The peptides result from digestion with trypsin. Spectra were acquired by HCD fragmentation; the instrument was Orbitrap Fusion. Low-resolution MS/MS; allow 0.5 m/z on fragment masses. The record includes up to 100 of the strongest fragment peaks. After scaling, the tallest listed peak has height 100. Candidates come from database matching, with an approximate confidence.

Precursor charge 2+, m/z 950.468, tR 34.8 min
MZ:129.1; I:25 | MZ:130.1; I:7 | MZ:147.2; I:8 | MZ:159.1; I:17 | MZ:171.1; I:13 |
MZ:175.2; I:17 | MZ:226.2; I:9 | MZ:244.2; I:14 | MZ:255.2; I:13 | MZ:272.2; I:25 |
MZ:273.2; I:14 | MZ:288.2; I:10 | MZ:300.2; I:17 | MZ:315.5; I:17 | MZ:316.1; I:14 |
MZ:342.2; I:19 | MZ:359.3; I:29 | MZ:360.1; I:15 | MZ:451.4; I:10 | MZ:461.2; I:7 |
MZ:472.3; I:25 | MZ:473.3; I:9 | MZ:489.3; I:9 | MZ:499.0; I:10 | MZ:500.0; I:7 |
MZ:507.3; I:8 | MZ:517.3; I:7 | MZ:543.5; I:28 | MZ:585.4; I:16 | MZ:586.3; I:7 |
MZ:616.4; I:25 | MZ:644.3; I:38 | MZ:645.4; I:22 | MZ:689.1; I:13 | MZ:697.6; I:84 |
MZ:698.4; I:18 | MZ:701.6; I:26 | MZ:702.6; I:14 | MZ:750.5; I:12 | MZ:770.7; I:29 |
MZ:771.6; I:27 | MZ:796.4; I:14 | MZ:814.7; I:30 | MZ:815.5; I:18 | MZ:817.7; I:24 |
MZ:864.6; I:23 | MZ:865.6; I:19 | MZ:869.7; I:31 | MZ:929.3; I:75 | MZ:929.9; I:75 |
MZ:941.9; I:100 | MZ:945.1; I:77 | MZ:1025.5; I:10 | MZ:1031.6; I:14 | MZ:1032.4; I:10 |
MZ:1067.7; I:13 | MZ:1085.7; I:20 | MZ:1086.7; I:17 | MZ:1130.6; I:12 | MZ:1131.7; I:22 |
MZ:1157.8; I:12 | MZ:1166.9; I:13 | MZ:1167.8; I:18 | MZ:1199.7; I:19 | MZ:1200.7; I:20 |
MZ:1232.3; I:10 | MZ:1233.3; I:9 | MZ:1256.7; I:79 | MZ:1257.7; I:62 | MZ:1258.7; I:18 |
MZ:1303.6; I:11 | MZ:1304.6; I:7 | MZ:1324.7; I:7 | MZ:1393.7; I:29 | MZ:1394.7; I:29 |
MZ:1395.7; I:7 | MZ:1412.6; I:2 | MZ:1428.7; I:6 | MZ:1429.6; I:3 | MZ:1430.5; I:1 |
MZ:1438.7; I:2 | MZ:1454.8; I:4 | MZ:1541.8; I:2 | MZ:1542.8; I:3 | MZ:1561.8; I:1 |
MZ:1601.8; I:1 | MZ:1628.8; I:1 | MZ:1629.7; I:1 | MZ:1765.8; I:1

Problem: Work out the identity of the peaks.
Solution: {"175.2": "y1", "272.2": "y2", "359.3": "y3", "472.3": "y4", "585.4": "y5", "869.7": "y8", "1085.7": "y10", "543.5": "y10^2", "1199.7": "y11", "1256.7": "y12", "1393.7": "y13", "697.6": "y13^2", "273.2": "b3", "507.3": "b5", "644.3": "b6", "1031.6": "b10", "1130.6": "b11", "1428.7": "b14", "1541.8": "b15", "1628.8": "b16", "1067.7": "y10-H2O", "489.3": "b5-H2O", "616.4": "a6", "255.2": "b3-H2O or y2-NH3", "342.2": "b4-H2O or y3-NH3", "941.9": "prec-H2O^2", "473.3": "y4 13C", "586.3": "y5 13C", "1032.4": "b10 13C", "1086.7": "y10 13C", "1257.7": "y12 13C", "1394.7": "y13 13C", "1429.6": "b14 13C", "1542.8": "b15 13C", "1629.7": "b16 13C"}

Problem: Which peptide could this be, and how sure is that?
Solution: SGQSFHGNSEVNAILSPR
Chance of being right: 99%

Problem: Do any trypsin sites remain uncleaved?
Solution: No.